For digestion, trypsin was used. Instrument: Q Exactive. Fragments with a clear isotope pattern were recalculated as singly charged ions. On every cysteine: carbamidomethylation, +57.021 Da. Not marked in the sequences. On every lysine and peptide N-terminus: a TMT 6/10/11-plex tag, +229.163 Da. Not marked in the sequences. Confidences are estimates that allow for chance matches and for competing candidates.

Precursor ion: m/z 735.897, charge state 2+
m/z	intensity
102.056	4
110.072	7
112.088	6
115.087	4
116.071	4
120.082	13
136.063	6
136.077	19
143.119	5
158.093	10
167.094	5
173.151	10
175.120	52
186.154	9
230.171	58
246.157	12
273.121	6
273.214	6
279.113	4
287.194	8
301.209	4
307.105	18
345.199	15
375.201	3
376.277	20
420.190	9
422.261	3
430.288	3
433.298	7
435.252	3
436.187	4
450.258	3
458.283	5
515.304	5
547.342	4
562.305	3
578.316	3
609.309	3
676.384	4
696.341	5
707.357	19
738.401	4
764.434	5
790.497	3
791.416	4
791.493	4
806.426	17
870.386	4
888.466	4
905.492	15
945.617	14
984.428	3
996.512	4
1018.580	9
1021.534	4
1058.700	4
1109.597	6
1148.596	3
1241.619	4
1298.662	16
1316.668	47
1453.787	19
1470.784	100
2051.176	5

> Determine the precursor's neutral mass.
1469.779 Da, found by subtracting 1.00728 from the m/z and multiplying the difference by 2.

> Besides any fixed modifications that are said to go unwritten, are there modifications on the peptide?
None.

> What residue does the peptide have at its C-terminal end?
Arginine, R.

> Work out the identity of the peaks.
102.06 imm. E, 112.09 imm. R-NH3, 136.08 imm. Y, 158.09 y1-NH3, 175.12 y1, 230.17 tag ion, 273.12 y2-NH3, 287.19 b1, 422.26 a2, 436.19 y3-NH3, 450.26 b2, 578.32 b4, 707.36 b5, 764.43 y6, 806.43 b6, 905.49 b7, 1018.58 b8, 1021.53 y9, 1470.78 parent

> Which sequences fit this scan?
GYGAEVVLYDR (confidence 90%)

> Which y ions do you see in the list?
y1, y6 and y9.

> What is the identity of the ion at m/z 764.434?
The peak at m/z 764.434 is assigned to y6, which represents the last 6 residues (VVLYDR), charge 1+.

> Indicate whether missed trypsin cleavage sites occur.
No.